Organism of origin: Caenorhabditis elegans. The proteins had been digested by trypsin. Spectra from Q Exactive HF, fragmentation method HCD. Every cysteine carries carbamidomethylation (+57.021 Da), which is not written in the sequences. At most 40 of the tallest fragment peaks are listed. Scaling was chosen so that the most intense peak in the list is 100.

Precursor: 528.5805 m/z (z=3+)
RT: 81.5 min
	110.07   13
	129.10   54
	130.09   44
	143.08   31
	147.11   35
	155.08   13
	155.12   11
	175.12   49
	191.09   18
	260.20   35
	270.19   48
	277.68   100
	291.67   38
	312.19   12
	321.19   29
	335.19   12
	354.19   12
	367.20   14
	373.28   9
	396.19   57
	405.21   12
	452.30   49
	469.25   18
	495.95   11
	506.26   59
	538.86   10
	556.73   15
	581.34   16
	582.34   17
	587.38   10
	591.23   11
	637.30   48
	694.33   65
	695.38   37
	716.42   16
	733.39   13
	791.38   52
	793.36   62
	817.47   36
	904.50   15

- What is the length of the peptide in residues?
  Length: 13 residues.

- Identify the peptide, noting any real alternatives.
  RLS[+79.9663]IENPGMTTER
Probability: 99%

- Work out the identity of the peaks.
  175.12 y1
405.21 y3
506.26 y4
637.30 y5
694.33 y6
791.38 y7
396.19 y7²⁺
270.19 b2
793.36 b6
452.30 b4-H3PO4
581.34 b5-H3PO4
695.38 b6-H3PO4
155.08 internal-PG

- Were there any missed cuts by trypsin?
  Yes, 1: after R1.

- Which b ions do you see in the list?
  b2 and b6.

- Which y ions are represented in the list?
  y1, y3, y4, y5, y6 and y7.